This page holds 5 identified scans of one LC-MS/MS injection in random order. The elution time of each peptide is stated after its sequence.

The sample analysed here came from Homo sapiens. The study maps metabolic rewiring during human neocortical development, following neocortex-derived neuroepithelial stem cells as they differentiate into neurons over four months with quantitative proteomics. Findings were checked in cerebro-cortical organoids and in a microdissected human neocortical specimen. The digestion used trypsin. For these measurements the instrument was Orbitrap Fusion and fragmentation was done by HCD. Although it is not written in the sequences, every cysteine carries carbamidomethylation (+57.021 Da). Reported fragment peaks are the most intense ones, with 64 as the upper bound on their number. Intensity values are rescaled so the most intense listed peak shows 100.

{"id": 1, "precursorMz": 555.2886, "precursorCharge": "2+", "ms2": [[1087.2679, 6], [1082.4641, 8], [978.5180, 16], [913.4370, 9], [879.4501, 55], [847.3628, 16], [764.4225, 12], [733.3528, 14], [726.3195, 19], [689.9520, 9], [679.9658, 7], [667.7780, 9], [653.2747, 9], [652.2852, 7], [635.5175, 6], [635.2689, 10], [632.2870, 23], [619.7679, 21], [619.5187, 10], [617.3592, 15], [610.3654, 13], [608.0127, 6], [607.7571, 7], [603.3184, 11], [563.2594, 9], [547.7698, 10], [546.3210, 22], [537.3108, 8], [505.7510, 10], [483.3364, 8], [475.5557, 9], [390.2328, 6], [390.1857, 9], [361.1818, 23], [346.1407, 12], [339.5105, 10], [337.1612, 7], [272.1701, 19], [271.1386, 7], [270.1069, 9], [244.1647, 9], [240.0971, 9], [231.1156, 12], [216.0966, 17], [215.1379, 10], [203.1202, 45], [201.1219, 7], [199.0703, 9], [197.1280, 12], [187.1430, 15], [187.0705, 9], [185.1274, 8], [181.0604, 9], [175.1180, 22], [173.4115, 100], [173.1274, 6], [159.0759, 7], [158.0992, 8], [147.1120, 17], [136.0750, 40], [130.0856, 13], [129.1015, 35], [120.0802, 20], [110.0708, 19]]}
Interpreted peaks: 147.1120 is y1 +K, 390.2328 is y3 +KD, 546.3210 is y5 +GV, 617.3592 is y6 +A, 764.4225 is y7 +F, 879.4501 is y8 +D, 978.5180 is y9 +V, 231.1156 is b2 +MV, 346.1407 is b3 +D, 129.1015 is y1-H2O, 130.0856 is y1-NH3, 203.1202 is a2, 120.0802 is immonium F
Proposed sequence: MVDFAGVKDK
Chance of being right: 99%
Retention time: 51.5 min

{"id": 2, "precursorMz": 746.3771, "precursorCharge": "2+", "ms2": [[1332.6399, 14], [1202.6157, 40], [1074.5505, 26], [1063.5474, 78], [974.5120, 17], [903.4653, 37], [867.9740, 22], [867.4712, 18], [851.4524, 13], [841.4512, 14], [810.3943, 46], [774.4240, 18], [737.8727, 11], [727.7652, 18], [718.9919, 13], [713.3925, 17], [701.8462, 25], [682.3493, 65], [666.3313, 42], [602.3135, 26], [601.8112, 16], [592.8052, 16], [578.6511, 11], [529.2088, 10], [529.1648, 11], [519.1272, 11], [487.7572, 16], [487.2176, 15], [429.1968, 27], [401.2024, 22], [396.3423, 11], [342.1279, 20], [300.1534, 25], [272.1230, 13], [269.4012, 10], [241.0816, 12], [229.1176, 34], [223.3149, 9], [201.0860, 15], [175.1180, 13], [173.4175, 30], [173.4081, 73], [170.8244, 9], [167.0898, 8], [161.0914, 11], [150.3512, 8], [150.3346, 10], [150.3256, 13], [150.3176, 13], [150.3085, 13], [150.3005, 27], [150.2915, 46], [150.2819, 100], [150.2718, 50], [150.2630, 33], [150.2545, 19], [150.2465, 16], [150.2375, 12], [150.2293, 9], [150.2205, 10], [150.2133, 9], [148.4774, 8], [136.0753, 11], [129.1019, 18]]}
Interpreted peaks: 161.0914 is y2 +AA, 810.3943 is y8, 1063.5474 is y10 +PR, 229.1176 is b2 +LD, 300.1534 is b3 +A, 429.1968 is b4 +E, 682.3493 is b6 +PR, 1074.5505 is b10, 1202.6157 is b11 +Q, 601.8112 is b11^2+, 666.3313 is b12^2+ +E, 701.8462 is b13^2+ +A, 272.1230 is y3-H2O, 592.8052 is b11-H2O^2+, 401.2024 is a4
Proposed sequence: LDAEPRPPPTQEAA
Chance of being right: 99%
Retention time: 53.8 min

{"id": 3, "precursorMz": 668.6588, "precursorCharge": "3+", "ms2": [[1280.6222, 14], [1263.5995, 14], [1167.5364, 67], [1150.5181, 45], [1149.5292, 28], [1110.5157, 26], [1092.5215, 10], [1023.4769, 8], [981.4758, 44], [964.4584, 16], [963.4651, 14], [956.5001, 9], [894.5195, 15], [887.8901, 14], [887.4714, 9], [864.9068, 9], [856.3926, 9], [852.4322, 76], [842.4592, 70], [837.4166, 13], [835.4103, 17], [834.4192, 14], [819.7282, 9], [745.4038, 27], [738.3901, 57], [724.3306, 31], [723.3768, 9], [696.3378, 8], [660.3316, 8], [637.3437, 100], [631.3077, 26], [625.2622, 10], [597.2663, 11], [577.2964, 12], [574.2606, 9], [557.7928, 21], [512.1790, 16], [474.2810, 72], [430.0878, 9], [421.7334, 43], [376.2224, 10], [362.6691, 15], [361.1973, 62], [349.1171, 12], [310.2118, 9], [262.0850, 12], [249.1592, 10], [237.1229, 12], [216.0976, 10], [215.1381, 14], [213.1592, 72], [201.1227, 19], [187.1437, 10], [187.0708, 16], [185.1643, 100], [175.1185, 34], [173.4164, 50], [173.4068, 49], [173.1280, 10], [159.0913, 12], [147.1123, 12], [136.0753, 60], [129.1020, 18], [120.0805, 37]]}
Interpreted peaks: 175.1185 is y1 +R, 361.1973 is y2 +W, 474.2810 is y3 +L, 637.3437 is y4 +Y, 738.3901 is y5 +T, 852.4322 is y6 +N, 981.4758 is y7 +E, 1110.5157 is y8 +E, 1167.5364 is y9 +G, 1280.6222 is y10 +L, 213.1592 is b2 +VL, 376.2224 is b3 +Y, 577.2964 is b5 +SN, 724.3306 is b6 +M(ox), 837.4166 is b7 +L, 1023.4769 is b9 +GE, 834.4192 is y6-H2O, 835.4103 is y6-NH3, 963.4651 is y7-H2O, 964.4584 is y7-NH3, 1149.5292 is y9-H2O, 1150.5181 is y9-NH3, 1263.5995 is y10-NH3, 887.8901 is y14-NH3^2+, 660.3316 is b6-CH4SO, 185.1643 is a2, 696.3378 is a6, 187.0708 is int GE, 216.0976 is int NT, 262.0850 is int NM(ox), 349.1171 is int SNM(ox), 512.1790 is int YSNM(ox), 136.0753 is immonium Y, 159.0913 is immonium W
Proposed sequence: VLYSNM(ox)LGEENTYLWR
Chance of being right: 99%
Retention time: 110.8 min

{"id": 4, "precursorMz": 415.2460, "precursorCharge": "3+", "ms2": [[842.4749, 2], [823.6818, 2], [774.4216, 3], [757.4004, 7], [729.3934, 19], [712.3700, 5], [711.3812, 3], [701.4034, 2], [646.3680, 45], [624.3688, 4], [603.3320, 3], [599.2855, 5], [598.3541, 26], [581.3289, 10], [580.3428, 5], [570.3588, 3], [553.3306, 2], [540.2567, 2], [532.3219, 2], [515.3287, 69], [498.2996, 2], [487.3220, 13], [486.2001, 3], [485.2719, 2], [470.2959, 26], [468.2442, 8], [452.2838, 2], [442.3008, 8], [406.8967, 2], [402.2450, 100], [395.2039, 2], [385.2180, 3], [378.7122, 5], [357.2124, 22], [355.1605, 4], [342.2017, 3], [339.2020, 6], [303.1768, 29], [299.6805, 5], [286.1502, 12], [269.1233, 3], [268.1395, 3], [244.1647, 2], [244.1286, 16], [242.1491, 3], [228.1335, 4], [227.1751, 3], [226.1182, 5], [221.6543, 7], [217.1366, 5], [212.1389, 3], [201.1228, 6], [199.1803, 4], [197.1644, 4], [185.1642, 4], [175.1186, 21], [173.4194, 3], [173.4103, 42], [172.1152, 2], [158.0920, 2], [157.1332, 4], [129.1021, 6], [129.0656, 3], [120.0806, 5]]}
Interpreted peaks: 175.1186 is y1 +R, 303.1768 is y2 +Q, 402.2450 is y3 +V, 515.3287 is y4 +L, 646.3680 is y5 +M, 774.4216 is y6 +Q, 244.1286 is b2 +KD, 357.2124 is b3 +L, 470.2959 is b4 +I, 598.3541 is b5 +Q, 299.6805 is b5^2+, 729.3934 is b6 +M, 842.4749 is b7 +L, 158.0920 is y1-NH3, 286.1502 is y2-NH3, 385.2180 is y3-NH3, 498.2996 is y4-NH3, 757.4004 is y6-NH3, 226.1182 is b2-H2O, 339.2020 is b3-H2O, 452.2838 is b4-H2O, 580.3428 is b5-H2O, 581.3289 is b5-NH3, 711.3812 is b6-H2O, 712.3700 is b6-NH3, 442.3008 is a4, 570.3588 is a5, 701.4034 is a6, 199.1803 is int LI-CO, 227.1751 is int LI, 228.1335 is int VQ, 242.1491 is int IQ, 342.2017 is int DLI
Proposed sequence: KDLIQMLVQR
Chance of being right: 99%
Retention time: 100.3 min

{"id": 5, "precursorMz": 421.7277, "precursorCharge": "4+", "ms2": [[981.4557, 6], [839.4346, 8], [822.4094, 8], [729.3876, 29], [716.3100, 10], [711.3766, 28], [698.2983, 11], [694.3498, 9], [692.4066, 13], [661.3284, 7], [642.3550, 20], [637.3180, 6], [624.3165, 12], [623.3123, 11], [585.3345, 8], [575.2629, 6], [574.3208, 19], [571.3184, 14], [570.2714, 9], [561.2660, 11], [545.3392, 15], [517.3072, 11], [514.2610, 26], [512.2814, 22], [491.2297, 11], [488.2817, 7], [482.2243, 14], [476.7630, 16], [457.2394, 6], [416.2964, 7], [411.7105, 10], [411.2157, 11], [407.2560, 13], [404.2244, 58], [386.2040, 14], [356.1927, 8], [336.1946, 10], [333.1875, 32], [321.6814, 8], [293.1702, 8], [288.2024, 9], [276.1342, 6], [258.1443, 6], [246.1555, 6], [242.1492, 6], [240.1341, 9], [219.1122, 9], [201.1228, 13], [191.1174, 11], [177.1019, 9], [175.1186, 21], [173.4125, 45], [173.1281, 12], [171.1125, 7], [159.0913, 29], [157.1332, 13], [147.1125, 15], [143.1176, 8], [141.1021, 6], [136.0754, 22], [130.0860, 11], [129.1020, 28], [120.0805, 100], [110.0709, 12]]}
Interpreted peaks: 147.1125 is y1 +K, 574.3208 is y5, 711.3766 is y6 +H, 356.1927 is y6^2+, 839.4346 is y7 +Q, 476.7630 is y8^2+ +L, 512.2814 is y9^2+ +A, 386.2040 is b3 +KQE, 457.2394 is b4 +A, 514.2610 is b5 +G, 661.3284 is b6 +F, 129.1020 is y1-H2O, 130.0860 is y1-NH3, 258.1443 is y2-H2O, 694.3498 is y6-NH3, 822.4094 is y7-NH3, 411.2157 is y7-H2O^2+, 411.7105 is y7-NH3^2+, 240.1341 is b2-NH3, 120.0805 is b2-H2O^2+, 276.1342 is int AGF, 110.0709 is immonium H
Proposed sequence: KQEAGFALQHGLQEK
Chance of being right: 99%
Retention time: 46.0 min